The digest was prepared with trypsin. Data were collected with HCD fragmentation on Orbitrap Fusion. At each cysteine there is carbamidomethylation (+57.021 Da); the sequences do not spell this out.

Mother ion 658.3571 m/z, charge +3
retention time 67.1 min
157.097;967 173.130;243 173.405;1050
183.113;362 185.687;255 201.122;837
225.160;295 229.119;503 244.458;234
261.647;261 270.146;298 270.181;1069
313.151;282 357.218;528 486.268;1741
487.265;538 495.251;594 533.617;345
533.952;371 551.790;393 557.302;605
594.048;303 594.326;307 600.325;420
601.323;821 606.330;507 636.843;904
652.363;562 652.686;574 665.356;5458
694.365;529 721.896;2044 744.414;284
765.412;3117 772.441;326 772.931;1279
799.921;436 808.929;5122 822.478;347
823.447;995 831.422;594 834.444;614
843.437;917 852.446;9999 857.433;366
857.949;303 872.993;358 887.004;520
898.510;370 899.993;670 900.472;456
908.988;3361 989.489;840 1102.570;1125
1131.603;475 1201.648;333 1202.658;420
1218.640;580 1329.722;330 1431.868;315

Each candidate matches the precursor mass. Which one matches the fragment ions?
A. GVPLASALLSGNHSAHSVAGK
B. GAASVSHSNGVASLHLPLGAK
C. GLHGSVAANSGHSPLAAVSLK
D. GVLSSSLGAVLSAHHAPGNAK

D
Matches (b and y ions) = 2 for A, 0 for B, 1 for C and 21 for D.

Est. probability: 99%
Fragment annotation: 157.097 b2, 201.122 y2-NH3, 270.181 b3, 357.218 b4, 486.268 y5, 495.251 y10++, 551.790 y11++, 557.302 y6, 601.323 y12++, 606.330 y19+++, 636.843 y13++, 652.363 precursor-H2O+++, 652.686 precursor-NH3+++, 665.356 y14++, 694.365 y7, 721.896 y15++, 765.412 y16++, 799.921 y17-H2O++, 808.929 y17++, 831.422 y8, 843.437 y18-H2O++, 852.446 y18++, 899.993 y19-H2O++, 900.472 y19-NH3++, 908.988 y19++, 989.489 y10, 1102.570 y11, 1201.648 y12, 1202.658 y12 13C, 1329.722 y14